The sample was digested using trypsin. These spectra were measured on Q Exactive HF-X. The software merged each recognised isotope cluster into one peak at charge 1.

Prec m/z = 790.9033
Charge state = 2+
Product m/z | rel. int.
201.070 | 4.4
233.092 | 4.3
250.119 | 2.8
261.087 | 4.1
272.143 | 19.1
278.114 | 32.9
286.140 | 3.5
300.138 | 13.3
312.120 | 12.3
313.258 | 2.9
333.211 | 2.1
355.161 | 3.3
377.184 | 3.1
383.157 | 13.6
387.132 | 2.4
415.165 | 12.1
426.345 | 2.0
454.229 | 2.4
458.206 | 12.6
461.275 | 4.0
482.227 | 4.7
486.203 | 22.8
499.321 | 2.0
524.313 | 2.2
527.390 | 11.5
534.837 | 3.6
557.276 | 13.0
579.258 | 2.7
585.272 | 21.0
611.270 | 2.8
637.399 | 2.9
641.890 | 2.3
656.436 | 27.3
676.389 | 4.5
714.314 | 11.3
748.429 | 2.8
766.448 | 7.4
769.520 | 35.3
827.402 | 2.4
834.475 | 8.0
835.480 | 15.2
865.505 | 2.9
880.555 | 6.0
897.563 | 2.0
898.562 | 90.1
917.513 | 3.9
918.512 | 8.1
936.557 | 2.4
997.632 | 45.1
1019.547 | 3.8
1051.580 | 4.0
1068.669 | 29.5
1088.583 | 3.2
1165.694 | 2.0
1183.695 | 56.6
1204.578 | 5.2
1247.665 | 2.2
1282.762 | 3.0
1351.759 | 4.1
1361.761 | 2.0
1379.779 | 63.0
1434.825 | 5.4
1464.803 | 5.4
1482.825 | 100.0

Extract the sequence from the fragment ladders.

Converting the precursor at m/z 790.9033 (2+) to neutral mass gives 1579.792 Da.

With water plus a proton (19.018) as the starting point, the y ladder from the C-terminus reads:
y 313.258: +294.240 = an unresolved gap
y 426.345: +113.087 = L/I
y 527.390: +101.045 = T
y 656.436: +129.046 = E
y 769.520: +113.084 = L/I
y 898.562: +129.042 = E
y 997.632: +99.070 = V
y 1068.669: +71.037 = A
y 1183.695: +115.026 = D
y 1282.762: +99.067 = V
Step from the last y ion to MH+: 298.04 = an unresolved gap

Result: [298.04 Da]VDAVELETL[294.240 Da], incomplete where a mass is shown. Read L as L or I.

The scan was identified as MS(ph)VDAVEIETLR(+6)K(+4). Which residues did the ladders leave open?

298.04 Da is MS(ph), whose residues add up to 298.039.
294.240 Da is R(+6)K(+4), whose residues add up to 294.241.
Its calculated mass is 1579.793 Da, and the precursor gives 1579.792.

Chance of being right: 0.99
Fragment assignments: 201.07: b(2)-H3PO4, 286.14: internal VDA, 300.14: b(3)-H3PO4, 313.26: y(2), 415.17: b(4)-H3PO4, 426.35: y(3), 486.20: b(5)-H3PO4, 499.32: y(8)²⁺, 527.39: y(4), 534.84: y(9)²⁺, 585.27: b(6)-H3PO4, 641.89: y(11)²⁺, 656.44: y(5), 714.31: b(7)-H3PO4, 769.52: y(6), 827.40: b(8)-H3PO4, 880.56: y(7)-H2O, 898.56: y(7), 997.63: y(8), 1068.67: y(9), 1165.69: y(10)-H2O, 1183.70: y(10), 1282.76: y(11)